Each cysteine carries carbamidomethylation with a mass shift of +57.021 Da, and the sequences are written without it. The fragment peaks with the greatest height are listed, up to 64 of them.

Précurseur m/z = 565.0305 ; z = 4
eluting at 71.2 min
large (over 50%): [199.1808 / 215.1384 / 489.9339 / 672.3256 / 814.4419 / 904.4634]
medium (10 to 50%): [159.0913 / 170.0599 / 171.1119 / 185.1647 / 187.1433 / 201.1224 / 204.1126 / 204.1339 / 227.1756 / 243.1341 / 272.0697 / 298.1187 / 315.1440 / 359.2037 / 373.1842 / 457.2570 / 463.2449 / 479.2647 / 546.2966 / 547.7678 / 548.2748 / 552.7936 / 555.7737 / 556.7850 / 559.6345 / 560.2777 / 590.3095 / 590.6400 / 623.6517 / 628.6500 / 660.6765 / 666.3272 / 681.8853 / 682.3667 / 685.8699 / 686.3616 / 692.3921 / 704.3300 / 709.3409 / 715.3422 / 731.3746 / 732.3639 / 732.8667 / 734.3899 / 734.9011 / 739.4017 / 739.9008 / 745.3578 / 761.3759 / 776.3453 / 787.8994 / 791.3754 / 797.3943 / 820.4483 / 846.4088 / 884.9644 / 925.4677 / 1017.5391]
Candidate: LEMDGHLNKDFHQEVFLGK (confident)
Modifications: none
Chemical formula: C101H153N27O30S
Theoretical neutral mass: 2256.0997 Da
Bond coverage: 11 of 18
What each peak is: {"a2": 215.1384, "y17+++": 672.3256, "y18+++": 715.3422, "y9++": 552.7936, "y2": 204.1339, "y15+++ isotope": 590.6400, "b2": 243.1341, "y16+++": 628.6500, "y15+++": 590.3095, "y7": 820.4483, "b18+++": 704.3300, "y15++": 884.9644, "y8++": 479.2647, "y6": 692.3921, "y12++": 731.3746}

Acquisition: Source species: Cricetulus griseus. The digesting enzyme was trypsin. How were the spectra acquired? On Orbitrap Eclipse, using HCD.